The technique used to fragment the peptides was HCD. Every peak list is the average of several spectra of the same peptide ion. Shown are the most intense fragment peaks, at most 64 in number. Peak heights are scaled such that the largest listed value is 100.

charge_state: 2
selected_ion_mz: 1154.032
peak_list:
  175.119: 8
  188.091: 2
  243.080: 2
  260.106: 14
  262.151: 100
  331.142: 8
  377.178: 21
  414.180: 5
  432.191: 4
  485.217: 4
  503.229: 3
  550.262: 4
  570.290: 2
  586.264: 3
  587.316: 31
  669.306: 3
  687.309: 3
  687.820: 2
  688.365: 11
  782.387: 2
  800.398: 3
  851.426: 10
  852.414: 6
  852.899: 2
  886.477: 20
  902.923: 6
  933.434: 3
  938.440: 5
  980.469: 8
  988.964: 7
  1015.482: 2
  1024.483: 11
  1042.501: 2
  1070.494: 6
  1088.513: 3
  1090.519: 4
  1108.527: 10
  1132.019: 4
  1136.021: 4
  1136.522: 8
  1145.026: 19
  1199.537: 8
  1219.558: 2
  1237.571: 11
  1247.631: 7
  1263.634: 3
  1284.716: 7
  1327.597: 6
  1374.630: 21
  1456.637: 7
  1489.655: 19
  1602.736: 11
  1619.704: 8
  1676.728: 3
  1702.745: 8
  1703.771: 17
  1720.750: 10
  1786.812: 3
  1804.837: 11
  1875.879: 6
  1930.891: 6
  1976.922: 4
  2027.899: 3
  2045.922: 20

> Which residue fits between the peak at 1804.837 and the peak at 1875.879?
The gap amounts to 71.042; the matching residue is alanine (A) at residue mass 71.037.

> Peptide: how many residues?
A total of 20 residues.

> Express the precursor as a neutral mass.
2306.049 Da, from (m/z − 1.00728) × 2.

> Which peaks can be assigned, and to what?
175.119 is y1 +R, 262.151 is y2 +S, 377.178 is y3 +N[Deamidated], 587.316 is y5 +PI, 688.365 is y6 +T, 851.426 is y7 +Y, 980.469 is y8 +E, 1108.527 is y9 +Q, 1237.571 is y10 +E, 1374.630 is y11 +H, 687.820 is y11++, 1489.655 is y12 +D, 1602.736 is y13 +L, 1804.837 is y15 +TT, 902.923 is y15++, 1875.879 is y16 +A, 938.440 is y16++, 1976.922 is y17 +T, 988.964 is y17++, 1024.483 is y18++ +A, 1088.513 is y19++ +Q, 260.106 is b2 +MQ, 331.142 is b3 +A, 432.191 is b4 +T, 503.229 is b5 +A, 933.434 is b9, 1070.494 is b10 +H, 1199.537 is b11 +E, 1327.597 is b12 +Q, 1456.637 is b13 +E, 1619.704 is b14 +Y, 1720.750 is b15 +T, 1930.891 is b17 +PI, 2045.922 is b18 +N[Deamidated], 570.290 is y5-NH3, 1090.519 is y9-H2O, 1219.558 is y10-H2O, 1786.812 is y15-H2O, 1015.482 is y18-H2O++, 243.080 is b2-NH3, 414.180 is b4-H2O, 485.217 is b5-H2O, 586.264 is b6-H2O, 687.309 is b7-H2O, 800.398 is b8-H2O, 1702.745 is b15-H2O, 2027.899 is b18-H2O, 1042.501 is a10, 1145.026 is parent-H2O++

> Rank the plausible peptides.
MQATATTLDHEQEYTPIN[Deamidated]SR
Conf.: secure
Runners-up: none

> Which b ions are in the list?
b2, b3, b4, b5, b9, b10, b11, b12, b13, b14, b15, b17 and b18.

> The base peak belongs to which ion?
m/z: 262.151 | Ion: y2 | Description: the last 2 residues (SR), charge 1+

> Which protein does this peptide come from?
Inner membrane metabolite transport protein YhjE (yhjE, P37643), residues 1 to 20.